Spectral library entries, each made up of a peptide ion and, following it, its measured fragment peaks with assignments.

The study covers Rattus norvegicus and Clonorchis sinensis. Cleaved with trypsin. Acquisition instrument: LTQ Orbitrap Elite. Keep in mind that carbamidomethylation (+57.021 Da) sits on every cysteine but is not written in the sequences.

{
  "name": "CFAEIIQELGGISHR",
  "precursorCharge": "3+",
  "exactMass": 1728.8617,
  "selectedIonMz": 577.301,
  "peaks": [[101.071, 16, "Q immonium"], [102.055, 12, "E immonium"], [110.072, 40, "H immonium"], [120.081, 39, "F immonium"], [129.066, 6], [129.103, 18], [130.086, 8], [133.043, 11, "a1"], [136.076, 100], [147.114, 18], [158.093, 8, "y1-NH3"], [159.093, 10], [175.120, 27, "y1"], [181.098, 26], [199.181, 7], [201.088, 7, "int(AE)"], [212.104, 7], [215.140, 9, "int(EI-CO)"], [225.099, 6, "int(SH)"], [233.165, 7], [243.135, 11, "int(EI)"], [260.200, 6], [261.160, 8], [280.113, 25, "a2"], [292.130, 10], [308.108, 15, "b2"], [342.204, 9], [359.267, 7], [379.142, 16, "b3"], [399.212, 10, "y3"], [445.736, 16], [508.192, 16, "b4"], [573.354, 7], [621.270, 9, "b5"], [626.342, 24, "y6"], [672.416, 8], [714.472, 7], [739.422, 10, "y7"], [868.464, 11, "y8"], [899.548, 8]]
}
Est. probability: 99%

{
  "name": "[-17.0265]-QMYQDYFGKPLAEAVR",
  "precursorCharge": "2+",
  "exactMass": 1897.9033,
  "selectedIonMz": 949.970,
  "peaks": [[101.071, 10, "Q immonium"], [120.082, 10, "F immonium"], [129.103, 20], [136.076, 100, "Y immonium"], [158.093, 3, "y1-NH3"], [167.082, 5], [175.120, 18, "y1"], [181.098, 11], [183.150, 7, "int(PL-CO)"], [186.125, 12, "int(GK)"], [211.145, 7, "int(PL)"], [226.084, 3], [227.068, 5], [244.094, 17, "int(QD)"], [251.104, 3, "int(DY-CO)"], [257.163, 3, "y2-NH3"], [272.126, 3, "int(AEA)"], [274.189, 3, "y2"], [279.099, 3, "int(DY)"], [282.183, 7, "int(PLA)"], [283.146, 3], [292.131, 13, "int(YQ)"], [345.227, 10, "y3"], [378.151, 3, "a3"], [390.132, 17], [406.146, 7, "b3"], [407.158, 18, "int(YQD)"], [411.227, 7, "int(PLAE)"], [423.173, 4, "int(MYQ)"], [482.264, 6, "int(PLAEA)"], [545.307, 5, "y5"], [649.233, 5, "b5"], [738.420, 3, "y7-NH3"], [755.446, 28, "y7"], [883.542, 3, "y8"], [940.564, 12, "y9"], [1087.635, 8, "y10"], [1250.701, 4, "y11"], [1365.729, 3, "y12"], [1366.731, 3, "y12 13C"]]
}
Est. probability: 99%

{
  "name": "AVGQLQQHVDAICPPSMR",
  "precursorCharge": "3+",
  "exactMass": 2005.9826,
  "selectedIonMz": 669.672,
  "peaks": [[101.071, 10, "Q immonium"], [110.071, 22, "H immonium"], [129.066, 6], [131.118, 4], [133.043, 14, "C(cam) immonium"], [143.118, 100, "a2"], [169.061, 9], [171.113, 26, "b2"], [175.119, 13, "y1"], [186.087, 38, "int(GQ)"], [209.140, 8, "int(HV-CO)"], [221.104, 5], [225.124, 4], [237.136, 5, "int(HV)"], [242.150, 10, "int(QL)"], [249.098, 7], [257.125, 4, "int(QQ)"], [294.151, 5, "y5 2+"], [299.171, 8, "int(GQL)"], [352.163, 5, "int(HVD)"], [370.209, 6, "int(QLQ)"], [377.159, 4], [393.190, 4, "y3"], [394.182, 6, "int(QQH)"], [427.230, 4, "int(GQLQ)"], [430.212, 6], [473.218, 5, "y4-NH3"], [490.245, 17, "y4"], [527.265, 7], [570.273, 16, "y5-NH3"], [587.298, 42, "y5"], [664.355, 4], [730.302, 5, "y6-NH3"], [747.330, 20, "y6"], [860.406, 6, "y7"], [931.453, 19, "y8"], [1046.475, 23, "y9"], [1145.546, 14, "y10"], [1282.604, 11, "y11"], [1410.672, 4, "y12"]]
}
Est. probability: 99%

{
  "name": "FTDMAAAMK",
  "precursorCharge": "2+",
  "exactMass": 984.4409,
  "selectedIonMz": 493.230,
  "peaks": [[104.053, 5, "M immonium"], [110.071, 7], [120.081, 59, "F immonium"], [129.102, 12, "y1-H2O"], [130.086, 4, "y1-NH3"], [136.076, 11], [143.081, 2], [147.113, 9, "y1"], [158.093, 3], [159.092, 5], [171.076, 3], [175.119, 11], [176.107, 21], [186.091, 3], [186.124, 2], [199.180, 6], [203.084, 2], [214.119, 5, "int(AAA)"], [217.082, 4], [219.080, 5], [221.128, 12, "a2"], [231.112, 3, "b2-H2O"], [247.075, 8], [274.123, 6, "int(MAA)"], [278.153, 11, "y2"], [318.111, 14, "int(DMA)"], [348.123, 2, "int(TDM)"], [349.189, 7, "y3"], [389.148, 6, "int(DMAA)"], [419.159, 2, "int(TDMA)"], [420.229, 5, "y4"], [444.217, 11], [444.468, 100], [444.589, 11], [460.187, 3], [491.264, 4, "y5"], [622.302, 2, "y6"], [737.331, 3, "y7"], [756.434, 2], [757.437, 6]]
}
Est. probability: 99%

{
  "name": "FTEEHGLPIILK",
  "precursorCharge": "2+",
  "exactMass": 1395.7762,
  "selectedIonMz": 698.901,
  "peaks": [[110.072, 66, "H immonium"], [120.082, 59, "F immonium"], [129.103, 95, "y1-H2O"], [130.087, 54, "y1-NH3"], [136.077, 54], [147.114, 83, "y1"], [158.095, 16], [159.092, 30], [175.120, 47], [176.109, 29], [183.150, 42, "int(LP-CO)"], [195.091, 20, "int(HG)"], [211.145, 54, "int(LP)"], [221.131, 35, "a2"], [231.115, 35, "b2-H2O"], [233.097, 17], [247.111, 20], [249.126, 15, "b2"], [249.164, 16], [260.199, 65, "y2"], [265.122, 17], [268.170, 19], [287.139, 18], [308.175, 30, "int(HGL)"], [324.136, 19], [324.232, 24, "int(LPI)"], [441.253, 19], [554.228, 22], [566.263, 19], [583.426, 24, "y5"], [616.279, 20, "a5"], [644.277, 18, "b5"], [667.311, 22], [673.299, 16, "a6"], [701.290, 64, "b6"], [786.379, 34, "a7"], [796.367, 19, "b7-H2O"], [814.378, 100, "b7"], [911.432, 24, "b8"], [1024.511, 20, "b9"]]
}
Est. probability: 99%